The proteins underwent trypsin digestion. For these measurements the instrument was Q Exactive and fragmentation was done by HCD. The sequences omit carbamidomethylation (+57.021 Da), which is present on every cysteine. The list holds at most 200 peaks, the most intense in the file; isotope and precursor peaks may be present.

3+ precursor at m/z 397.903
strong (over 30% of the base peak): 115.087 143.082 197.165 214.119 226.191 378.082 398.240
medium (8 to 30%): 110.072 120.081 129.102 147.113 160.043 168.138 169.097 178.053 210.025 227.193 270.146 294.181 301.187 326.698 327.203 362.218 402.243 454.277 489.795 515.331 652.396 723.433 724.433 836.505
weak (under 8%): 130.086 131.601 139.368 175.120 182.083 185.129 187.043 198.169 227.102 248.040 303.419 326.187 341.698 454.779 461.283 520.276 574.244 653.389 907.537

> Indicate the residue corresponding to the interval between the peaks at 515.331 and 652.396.
Gap: 137.065 | Match: histidine (H) | Residue mass: 137.059

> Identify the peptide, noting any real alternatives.
AAAAALAHLVQR
Est. probability: 0.99
Could also be: nothing close

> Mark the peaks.
* 175.120 = y(1)
* 402.243 = y(3)
* 515.331 = y(4)
* 652.396 = y(5)
* 326.698 = y(5)^2+
* 723.433 = y(6)
* 362.218 = y(6)^2+
* 836.505 = y(7)
* 907.537 = y(8)
* 454.277 = y(8)^2+
* 489.795 = y(9)^2+
* 143.082 = b(2)
* 214.119 = b(3)
* 115.087 = a(2)
* 327.203 = int. AAAL
* 110.072 = H immonium
* 454.779 = y(8)^2+ iso1
* 724.433 = y(6) iso1

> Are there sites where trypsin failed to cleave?
The peptide contains none.